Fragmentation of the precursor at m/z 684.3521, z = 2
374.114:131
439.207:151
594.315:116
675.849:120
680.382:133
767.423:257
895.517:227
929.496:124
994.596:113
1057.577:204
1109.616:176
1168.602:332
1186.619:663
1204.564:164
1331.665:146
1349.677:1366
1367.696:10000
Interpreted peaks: 374.114 [b3], 439.207 [y3], 675.849 [parent-NH3^2], 680.382 [y5], 767.423 [y6], 895.517 [y7], 929.496 [b8], 994.596 [y8], 1057.577 [b9], 1109.616 [y9], 1168.602 [b10-H2O], 1186.619 [b10], 1367.696 [parent]
Potential peptides:
1. EEDVKSLKKEY, probability 99%
Molecular formula: C60H98N14O22; Monoisotopic mass: 1366.6980 Da; Error: -6.1 ppm; Bonds covered: 8 of 10; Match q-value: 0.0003; Protein: Receptor-interacting serine/threonine-protein kinase 1 (RIPK1, Q13546); Protein positions: 298-308

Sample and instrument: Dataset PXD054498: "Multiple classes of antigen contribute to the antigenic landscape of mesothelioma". The sample derives from Homo sapiens. Experimental condition: material: pleural effusion cells; clinical group: epithelioid malignant pleural mesothelioma; extract: HLA class I peptides (W6/32 immunoprecipitation). Note that the peptides were measured with no protease digestion. Measured on Bruker Daltonics timsTOF series.